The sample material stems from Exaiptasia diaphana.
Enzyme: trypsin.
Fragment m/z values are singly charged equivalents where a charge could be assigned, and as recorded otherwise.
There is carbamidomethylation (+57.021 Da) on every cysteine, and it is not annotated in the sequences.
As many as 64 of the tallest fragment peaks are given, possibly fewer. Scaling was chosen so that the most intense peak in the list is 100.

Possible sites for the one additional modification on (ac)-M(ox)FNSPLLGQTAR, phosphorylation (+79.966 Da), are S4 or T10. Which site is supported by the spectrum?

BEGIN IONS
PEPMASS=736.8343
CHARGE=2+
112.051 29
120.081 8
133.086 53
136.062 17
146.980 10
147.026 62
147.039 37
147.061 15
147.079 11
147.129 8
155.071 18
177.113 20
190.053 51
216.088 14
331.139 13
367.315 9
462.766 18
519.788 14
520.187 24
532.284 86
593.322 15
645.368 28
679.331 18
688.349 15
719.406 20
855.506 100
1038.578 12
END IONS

S4 accounts for y5 at 532.284, y6 at 645.368 and y8 at 855.506, which T10 cannot do. The site is S4, that is, (ac)-M(ox)FNS(ph)PLLGQTAR.

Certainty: 0.99
Marked peaks:
532.284 → y5
645.368 → y6
855.506 → y8
190.053 → b1
462.766 → y9-98(2+)
1038.578 → y10-98
519.788 → y10-98(2+)
593.322 → y11-98(2+)
520.187 → b4-98
120.081 → imm F